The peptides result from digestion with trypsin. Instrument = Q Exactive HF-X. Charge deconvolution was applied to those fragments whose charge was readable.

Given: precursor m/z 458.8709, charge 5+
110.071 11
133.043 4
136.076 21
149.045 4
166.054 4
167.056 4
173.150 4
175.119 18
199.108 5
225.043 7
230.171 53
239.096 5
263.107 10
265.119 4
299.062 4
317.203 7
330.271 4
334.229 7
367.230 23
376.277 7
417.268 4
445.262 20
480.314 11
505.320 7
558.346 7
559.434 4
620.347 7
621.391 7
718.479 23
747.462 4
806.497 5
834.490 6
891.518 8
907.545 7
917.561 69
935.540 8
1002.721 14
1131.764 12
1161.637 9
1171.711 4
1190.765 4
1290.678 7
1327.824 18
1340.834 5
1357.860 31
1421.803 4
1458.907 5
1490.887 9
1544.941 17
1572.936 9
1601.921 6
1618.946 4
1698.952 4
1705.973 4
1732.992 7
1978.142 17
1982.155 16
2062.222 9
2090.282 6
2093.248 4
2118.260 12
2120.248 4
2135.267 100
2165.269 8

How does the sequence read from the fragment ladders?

In neutral form, the 5+ precursor at m/z 458.8709 has a mass of 2289.318 Da.

From the C-terminus, the y series, with water plus one proton (19.018) as its origin:
y1 175.119: +156.101 = R
y ion 718.479: +543.360 = a gap, not read here
y ion 1190.765: +472.286 = possibly D + K(+229.16) (order not shown)
y ion 1327.824: +137.059 = H
y ion 1490.887: +163.063 = Y
y ion 1618.946: +128.059 = Q
y ion 1732.992: +114.046 = N
MH+ minus the last y ion: 557.33 = a gap, not read here

Series: b; read from: N-terminus; start: a proton (1.007):
b1 317.203: +316.196 = S with the terminal +229.16
b2 445.262: +128.059 = Q
b3 558.346: +113.084 = L/I

So far the sequence reads [TMT6plex]-SQLNQYH[472.286 Da][543.360 Da]R, with masses in place of the unread parts. Any L could be I.

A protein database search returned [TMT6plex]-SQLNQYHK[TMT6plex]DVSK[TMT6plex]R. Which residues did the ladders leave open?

472.286: K[TMT6plex]D, 472.285 by calculation
543.360: VSK[TMT6plex], 543.358 by calculation
Peptide mass: 2289.316 Da (calculated).

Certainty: 99%
Assignments:
230.171 tag ion
718.479 y4
136.076 imm. Y
445.262 b2
175.119 y1
1327.824 y7
110.071 imm. H
1490.887 y8
317.203 b1
1732.992 y10
558.346 b3
1601.921 y9-NH3
1618.946 y9
417.268 a2
1190.765 y6